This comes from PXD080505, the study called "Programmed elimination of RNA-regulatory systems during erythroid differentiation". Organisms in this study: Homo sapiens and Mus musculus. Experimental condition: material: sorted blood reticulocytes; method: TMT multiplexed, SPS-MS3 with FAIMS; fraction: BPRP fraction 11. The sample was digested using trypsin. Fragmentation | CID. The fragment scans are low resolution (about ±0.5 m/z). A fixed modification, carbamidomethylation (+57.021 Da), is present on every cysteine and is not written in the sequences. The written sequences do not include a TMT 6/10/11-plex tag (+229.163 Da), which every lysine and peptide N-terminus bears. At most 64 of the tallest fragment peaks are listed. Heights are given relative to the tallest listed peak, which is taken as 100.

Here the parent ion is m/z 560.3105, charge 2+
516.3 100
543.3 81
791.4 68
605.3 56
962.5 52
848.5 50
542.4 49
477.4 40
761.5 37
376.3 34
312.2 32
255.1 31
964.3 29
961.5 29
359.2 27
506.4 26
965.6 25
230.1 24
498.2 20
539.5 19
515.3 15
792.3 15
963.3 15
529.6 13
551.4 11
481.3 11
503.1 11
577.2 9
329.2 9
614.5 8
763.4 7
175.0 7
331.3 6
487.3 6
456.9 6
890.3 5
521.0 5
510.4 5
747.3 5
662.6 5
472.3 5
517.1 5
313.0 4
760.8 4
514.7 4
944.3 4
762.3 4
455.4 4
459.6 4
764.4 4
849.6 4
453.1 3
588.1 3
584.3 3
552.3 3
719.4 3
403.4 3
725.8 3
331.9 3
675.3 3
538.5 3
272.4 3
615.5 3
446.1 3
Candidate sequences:
1. EFVWGPR (confidence 0.99)
Modifications: only the fixed ones
Chemical formula: C51[13C]4H79N12[15N]O12
Calculated mass: 1118.6076 Da
Error: -1.0 ppm
Intensity explained: 37%
Bond coverage: 6 of 6
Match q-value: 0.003
Observed mass: 1118.606 Da
Assigned peaks:
175.0: y1+
312.2: y3-NH3+
329.2: y3+
331.3: a1+
359.2: b1+
498.2: y4-NH3+
506.4: b2+
515.3: y4+
551.4: prec-H2O++
605.3: b3+
614.5: y5+
615.5: y5+ iso1
761.5: y6+
762.3: y6+ iso1
791.4: b4+
792.3: b4+ iso1
848.5: b5+
849.6: b5+ iso1